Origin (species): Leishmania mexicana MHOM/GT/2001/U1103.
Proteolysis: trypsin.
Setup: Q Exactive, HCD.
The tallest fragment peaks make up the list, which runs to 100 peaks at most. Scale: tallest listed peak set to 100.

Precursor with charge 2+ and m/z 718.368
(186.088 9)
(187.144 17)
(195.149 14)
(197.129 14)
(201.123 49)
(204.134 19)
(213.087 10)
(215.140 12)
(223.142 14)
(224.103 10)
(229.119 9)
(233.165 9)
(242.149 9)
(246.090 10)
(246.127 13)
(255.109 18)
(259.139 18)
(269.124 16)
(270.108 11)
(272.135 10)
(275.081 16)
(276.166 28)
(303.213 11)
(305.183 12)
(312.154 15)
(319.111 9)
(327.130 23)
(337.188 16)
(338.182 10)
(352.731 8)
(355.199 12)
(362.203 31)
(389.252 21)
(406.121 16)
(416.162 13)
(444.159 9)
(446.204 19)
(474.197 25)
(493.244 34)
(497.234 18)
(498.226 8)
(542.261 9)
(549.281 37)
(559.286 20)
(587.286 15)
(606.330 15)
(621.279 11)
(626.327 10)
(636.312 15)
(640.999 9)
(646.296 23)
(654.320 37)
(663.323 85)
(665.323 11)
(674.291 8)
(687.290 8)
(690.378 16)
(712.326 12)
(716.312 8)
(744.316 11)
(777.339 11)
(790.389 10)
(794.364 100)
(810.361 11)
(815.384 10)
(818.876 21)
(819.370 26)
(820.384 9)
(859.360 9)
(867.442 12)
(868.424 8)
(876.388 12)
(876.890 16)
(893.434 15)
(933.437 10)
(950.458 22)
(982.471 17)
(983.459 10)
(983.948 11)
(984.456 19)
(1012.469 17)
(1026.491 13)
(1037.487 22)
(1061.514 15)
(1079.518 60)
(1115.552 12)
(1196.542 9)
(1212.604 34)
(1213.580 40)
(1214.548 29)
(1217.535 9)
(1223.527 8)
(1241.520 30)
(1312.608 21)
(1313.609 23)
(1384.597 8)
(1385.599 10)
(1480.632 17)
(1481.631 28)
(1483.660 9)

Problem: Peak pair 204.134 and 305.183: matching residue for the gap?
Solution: Difference 101.049, in line with threonine (T) (residue mass 101.048).

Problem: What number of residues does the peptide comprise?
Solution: It contains 13 residues.

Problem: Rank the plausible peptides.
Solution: DIKPDNFLMGTGK [confident, 99%]

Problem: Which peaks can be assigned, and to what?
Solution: {"201.123": "a2+", "204.134": "y2+", "229.119": "b2+", "305.183": "y3+", "362.203": "y4+", "493.244": "y5+", "606.330": "y6+", "636.312": "b12-H2O++", "665.323": "b6-H2O+", "867.442": "y8+", "982.471": "y9+", "1061.514": "y10-H2O+", "1079.518": "y10+"}